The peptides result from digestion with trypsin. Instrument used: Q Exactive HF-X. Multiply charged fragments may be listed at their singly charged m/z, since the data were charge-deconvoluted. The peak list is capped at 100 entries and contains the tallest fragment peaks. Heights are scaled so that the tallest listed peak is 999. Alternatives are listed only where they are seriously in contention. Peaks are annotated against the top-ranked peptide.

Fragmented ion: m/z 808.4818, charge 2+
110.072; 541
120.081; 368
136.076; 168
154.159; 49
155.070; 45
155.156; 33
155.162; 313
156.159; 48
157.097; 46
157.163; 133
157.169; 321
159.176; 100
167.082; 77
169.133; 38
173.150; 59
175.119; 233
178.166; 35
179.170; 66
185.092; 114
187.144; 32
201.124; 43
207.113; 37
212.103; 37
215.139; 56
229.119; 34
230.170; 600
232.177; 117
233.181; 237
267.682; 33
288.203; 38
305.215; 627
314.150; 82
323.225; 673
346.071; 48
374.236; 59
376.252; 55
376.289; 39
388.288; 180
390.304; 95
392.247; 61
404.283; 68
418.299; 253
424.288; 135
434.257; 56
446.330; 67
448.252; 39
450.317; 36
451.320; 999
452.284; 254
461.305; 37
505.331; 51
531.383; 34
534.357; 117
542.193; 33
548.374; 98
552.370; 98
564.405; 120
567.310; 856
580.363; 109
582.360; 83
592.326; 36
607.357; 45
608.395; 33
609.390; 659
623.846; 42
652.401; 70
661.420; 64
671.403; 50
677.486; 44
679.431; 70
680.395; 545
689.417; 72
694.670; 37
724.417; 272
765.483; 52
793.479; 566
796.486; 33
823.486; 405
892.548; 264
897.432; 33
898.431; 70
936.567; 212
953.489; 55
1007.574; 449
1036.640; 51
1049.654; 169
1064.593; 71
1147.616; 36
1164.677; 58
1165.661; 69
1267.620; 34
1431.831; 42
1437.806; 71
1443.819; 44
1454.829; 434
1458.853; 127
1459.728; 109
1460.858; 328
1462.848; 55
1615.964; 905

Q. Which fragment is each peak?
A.
immonium F: 120.081
internal DI-CO: 201.124
internal DI: 229.119
cleaved tag: 305.215
a1: 424.288
y1: 451.320
b1: 452.284
y2-H2O: 534.357
y2: 552.370
b2: 567.310
y3: 609.390
a3: 652.401
b3: 680.395
y4: 724.417
a4: 765.483
b4: 793.479
y5: 823.486
b5: 892.548
y6: 936.567
b6: 1007.574
y7: 1049.654
b7: 1064.593
y8: 1164.677
p: 1615.964

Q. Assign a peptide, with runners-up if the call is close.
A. [+304.2071]-FDIIVDGTK[+304.2071] (prob. 99%)

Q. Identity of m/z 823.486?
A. Peak m/z 823.486 -> y5: the last 5 residues (VDGTK), charge 1+.

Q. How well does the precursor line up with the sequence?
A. Theoretical m/z = 808.4812, thus error = +0.8 ppm.

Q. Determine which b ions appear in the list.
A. b1, b2, b3, b4, b5, b6 and b7.

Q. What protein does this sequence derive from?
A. Titin (TTN, A0A9F5I8Y1), residues 10822 to 10830.